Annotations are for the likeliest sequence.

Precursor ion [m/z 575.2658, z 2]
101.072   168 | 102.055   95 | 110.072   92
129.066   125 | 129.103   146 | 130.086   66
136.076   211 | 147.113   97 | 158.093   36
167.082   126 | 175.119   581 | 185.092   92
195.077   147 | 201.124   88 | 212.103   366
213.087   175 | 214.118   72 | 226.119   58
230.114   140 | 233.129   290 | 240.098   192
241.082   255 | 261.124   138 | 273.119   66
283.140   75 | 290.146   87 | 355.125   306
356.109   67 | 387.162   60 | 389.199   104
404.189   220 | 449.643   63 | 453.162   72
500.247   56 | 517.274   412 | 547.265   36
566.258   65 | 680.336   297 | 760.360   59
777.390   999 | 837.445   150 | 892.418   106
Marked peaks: y(1) +R (175.119), y(2) +D (290.146), y(3) +N (404.189), y(4) +L (517.274), y(5) +Y (680.336), y(6) +P (777.390), y(6)^2 (389.199), y(7) +D (892.418), y(1)-NH3 (158.093), y(2)-NH3 (273.119), y(3)-NH3 (387.162), y(4)-NH3 (500.247), y(6)-NH3 (760.360), b(2)-H2O (240.098), b(2)-NH3 (241.082), b(3)-H2O (355.125), b(3)-NH3 (356.109), b(4)-NH3 (453.162), a(1) (101.072), a(2) (230.114), parent-H2O^2 (566.258), int DP-CO (185.092), int DP (213.087), int PY-CO (233.129), int PY (261.124), Imm-E (102.055), Imm-Y (136.076)
Best candidate: QEDPYLNDR (near certain, 99%)
Modified residues: none
Calculated mass: 1148.5098 Da
Intensity explained: 76%
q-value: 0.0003
Protein match: Fibulin-1 (FBLN1, A0A3Q2GXX5)
Residues whose order the peaks leave open: Q1-E2

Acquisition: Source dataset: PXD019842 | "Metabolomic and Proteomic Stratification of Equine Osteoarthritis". In terms of species, the sample is from Equus caballus. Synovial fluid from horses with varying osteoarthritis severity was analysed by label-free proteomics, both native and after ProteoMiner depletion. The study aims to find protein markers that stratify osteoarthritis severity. Recorded for this sample: material: synovial fluid; extract: ProteoMiner depleted. Proteolysis: trypsin. Spectrometer: Q Exactive.